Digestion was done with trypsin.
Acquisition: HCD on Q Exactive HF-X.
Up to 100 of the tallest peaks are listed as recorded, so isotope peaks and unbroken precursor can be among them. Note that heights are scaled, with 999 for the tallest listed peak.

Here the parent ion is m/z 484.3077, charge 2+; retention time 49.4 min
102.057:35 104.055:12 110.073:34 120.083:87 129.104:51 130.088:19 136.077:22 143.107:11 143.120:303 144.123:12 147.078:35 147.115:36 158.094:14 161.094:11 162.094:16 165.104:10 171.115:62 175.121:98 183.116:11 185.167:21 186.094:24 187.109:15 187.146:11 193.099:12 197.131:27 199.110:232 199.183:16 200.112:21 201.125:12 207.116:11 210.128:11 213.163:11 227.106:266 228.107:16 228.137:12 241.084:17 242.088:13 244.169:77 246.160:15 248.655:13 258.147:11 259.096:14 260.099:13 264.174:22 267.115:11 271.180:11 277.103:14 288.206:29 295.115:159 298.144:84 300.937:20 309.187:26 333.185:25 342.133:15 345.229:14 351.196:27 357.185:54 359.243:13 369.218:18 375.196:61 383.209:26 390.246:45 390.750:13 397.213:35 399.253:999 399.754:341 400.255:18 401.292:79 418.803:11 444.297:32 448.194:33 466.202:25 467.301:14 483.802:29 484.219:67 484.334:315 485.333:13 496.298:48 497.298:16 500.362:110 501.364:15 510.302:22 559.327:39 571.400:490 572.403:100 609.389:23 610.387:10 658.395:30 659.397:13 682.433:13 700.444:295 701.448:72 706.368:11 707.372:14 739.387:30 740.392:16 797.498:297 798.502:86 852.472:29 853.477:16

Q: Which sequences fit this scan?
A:
1. GIPEAVLIR	99%

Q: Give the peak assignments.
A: 175.121 is y1, 288.206 is y2, 401.292 is y3, 500.362 is y4, 571.400 is y5, 700.444 is y6, 797.498 is y7, 399.253 is y7²⁺, 171.115 is b2, 397.213 is b4, 158.094 is y1-NH3, 271.180 is y2-NH3, 682.433 is y6-H2O, 390.246 is y7-H2O²⁺, 143.120 is a2, 369.218 is a4, 185.167 is internal VL-CO, 199.110 is internal PE-CO, 213.163 is internal VL, 227.106 is internal PE, 298.144 is internal PEA, 510.302 is internal PEAVL, 102.057 is imm E, 144.123 is a2 13C, 200.112 is internal PE-CO 13C, 228.107 is internal PE 13C, 390.750 is y7-H2O²⁺ 13C, 399.754 is y7²⁺ 13C, 400.255 is y7²⁺ 13C2, 501.364 is y4 13C, 572.403 is y5 13C, 701.448 is y6 13C, 798.502 is y7 13C

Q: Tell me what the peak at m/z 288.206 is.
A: You are looking at y2 at m/z 288.206, which corresponds to the last 2 residues (IR), charge 1+.